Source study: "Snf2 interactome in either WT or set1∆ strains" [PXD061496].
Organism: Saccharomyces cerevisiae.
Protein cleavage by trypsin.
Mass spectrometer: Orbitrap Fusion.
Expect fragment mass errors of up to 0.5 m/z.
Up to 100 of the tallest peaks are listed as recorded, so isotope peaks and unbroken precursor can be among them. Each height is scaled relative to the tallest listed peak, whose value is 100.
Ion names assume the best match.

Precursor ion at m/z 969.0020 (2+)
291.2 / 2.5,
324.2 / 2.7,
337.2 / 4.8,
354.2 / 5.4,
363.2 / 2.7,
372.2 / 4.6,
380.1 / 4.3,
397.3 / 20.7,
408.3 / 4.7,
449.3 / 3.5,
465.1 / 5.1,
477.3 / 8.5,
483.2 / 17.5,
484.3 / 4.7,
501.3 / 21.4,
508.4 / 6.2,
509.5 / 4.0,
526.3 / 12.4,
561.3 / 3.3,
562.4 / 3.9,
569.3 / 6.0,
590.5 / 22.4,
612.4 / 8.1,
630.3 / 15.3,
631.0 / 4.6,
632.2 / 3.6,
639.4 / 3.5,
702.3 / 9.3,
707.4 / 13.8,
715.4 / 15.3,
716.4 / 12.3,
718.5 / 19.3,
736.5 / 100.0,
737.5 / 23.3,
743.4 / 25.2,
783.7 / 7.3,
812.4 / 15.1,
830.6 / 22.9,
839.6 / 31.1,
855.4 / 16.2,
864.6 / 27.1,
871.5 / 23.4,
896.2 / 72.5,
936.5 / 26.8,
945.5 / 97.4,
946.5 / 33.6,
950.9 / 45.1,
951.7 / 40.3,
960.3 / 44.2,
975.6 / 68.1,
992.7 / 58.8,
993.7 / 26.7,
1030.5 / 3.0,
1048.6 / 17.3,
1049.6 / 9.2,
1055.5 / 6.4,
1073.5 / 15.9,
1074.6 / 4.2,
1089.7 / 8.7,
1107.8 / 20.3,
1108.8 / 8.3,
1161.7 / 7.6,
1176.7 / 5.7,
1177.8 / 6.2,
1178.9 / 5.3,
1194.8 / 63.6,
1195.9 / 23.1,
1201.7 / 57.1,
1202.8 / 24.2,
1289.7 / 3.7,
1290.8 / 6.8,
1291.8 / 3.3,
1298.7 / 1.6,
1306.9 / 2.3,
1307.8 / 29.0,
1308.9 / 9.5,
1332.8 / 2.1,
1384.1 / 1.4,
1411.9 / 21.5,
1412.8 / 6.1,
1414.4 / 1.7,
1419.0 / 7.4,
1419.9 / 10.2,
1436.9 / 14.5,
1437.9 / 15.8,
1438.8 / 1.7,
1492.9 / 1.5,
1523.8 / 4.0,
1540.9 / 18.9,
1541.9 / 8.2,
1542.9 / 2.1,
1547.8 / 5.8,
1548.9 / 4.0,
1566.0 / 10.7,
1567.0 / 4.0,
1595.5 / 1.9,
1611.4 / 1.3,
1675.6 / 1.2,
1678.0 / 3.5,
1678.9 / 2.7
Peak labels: 397.3 y(3)+, 526.3 y(4)+, 639.4 y(5)+, 736.5 y(6)+, 864.6 y(7)+, 992.7 y(8)+, 1107.8 y(9)+, 1194.8 y(10)+, 1307.8 y(11)+, 1436.9 y(12)+, 1566.0 y(13)+, 783.7 y(13)++, 372.2 b(3)+, 501.3 b(4)+, 630.3 b(5)+, 743.4 b(6)+, 945.5 b(8)+, 1073.5 b(9)+, 1201.7 b(10)+, 1298.7 b(11)+, 1411.9 b(12)+, 1540.9 b(13)+, 1678.0 b(14)+, 839.6 b(14)++, 896.2 b(15)++, 508.4 y(4)-H2O+, 718.5 y(6)-H2O+, 975.6 y(8)-NH3+, 1089.7 y(9)-H2O+, 1176.7 y(10)-H2O+, 1289.7 y(11)-H2O+, 1290.8 y(11)-NH3+, 1419.0 y(12)-H2O+, 1419.9 y(12)-NH3+, 354.2 b(3)-H2O+, 483.2 b(4)-H2O+, 612.4 b(5)-H2O+, 812.4 b(7)-H2O+, 1055.5 b(9)-H2O+, 1523.8 b(13)-NH3+, 715.4 a(6)+, 830.6 b(7)+ or b(14)-H2O++, 960.3 parent-H2O++, 737.5 y(6)+ M+1, 946.5 b(8)+ M+1, 993.7 y(8)+ M+1, 1074.6 b(9)+ M+1, 1108.8 y(9)+ M+1, 1195.9 y(10)+ M+1, 1202.8 b(10)+ M+1, 1291.8 y(11)-NH3+ M+1, 1308.9 y(11)+ M+1, 1412.8 b(12)+ M+1, 1437.9 y(12)+ M+1, 1541.9 b(13)+ M+1, 1567.0 y(13)+ M+1, 1678.9 b(14)+ M+1
Plausible peptides:
1. (+27.99)-SQKEEISDQKPIEHIK - high
Mods: formylation on the N-terminus; Elemental formula: C83H137N23O30; Calculated monoisotopic mass: 1935.9902 Da; Precursor mass error: -0.4 ppm; Intensity explained: 78%; Protein's organism: Saccharomyces cerevisiae